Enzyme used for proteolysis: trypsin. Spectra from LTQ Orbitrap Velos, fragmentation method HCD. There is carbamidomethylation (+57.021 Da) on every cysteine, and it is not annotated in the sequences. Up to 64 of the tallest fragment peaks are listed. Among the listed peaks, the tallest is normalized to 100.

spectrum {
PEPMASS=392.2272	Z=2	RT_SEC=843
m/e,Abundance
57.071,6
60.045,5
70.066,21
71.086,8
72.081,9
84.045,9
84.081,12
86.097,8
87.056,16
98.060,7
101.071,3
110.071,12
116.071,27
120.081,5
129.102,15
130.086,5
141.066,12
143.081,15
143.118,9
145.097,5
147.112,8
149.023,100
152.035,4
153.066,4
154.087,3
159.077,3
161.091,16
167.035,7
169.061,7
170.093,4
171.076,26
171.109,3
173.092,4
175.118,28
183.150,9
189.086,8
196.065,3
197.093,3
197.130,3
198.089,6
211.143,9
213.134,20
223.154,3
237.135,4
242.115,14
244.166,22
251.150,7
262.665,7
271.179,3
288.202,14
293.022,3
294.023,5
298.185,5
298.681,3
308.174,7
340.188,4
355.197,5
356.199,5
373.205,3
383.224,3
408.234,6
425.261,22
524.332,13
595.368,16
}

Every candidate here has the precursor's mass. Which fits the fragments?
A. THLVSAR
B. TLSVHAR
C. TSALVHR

TSALVHR, listed as C. Count the b and y ions that match: 1 for A, 1 for B and 7 for C.

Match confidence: 85%
Fragment assignments: y1 = 175.12, b2-H2O = 171.08, y5 = 595.37, a2 = 161.09, b3-H2O = 242.12, y4 = 524.33, immonium H = 110.07, immonium V = 72.08, b2 = 189.09, immonium L/I = 86.10, y4²⁺ = 262.67, y5²⁺ = 298.19, immonium S = 60.05, b4-H2O = 355.20, precursor-H2O²⁺ = 383.22, b4 = 373.21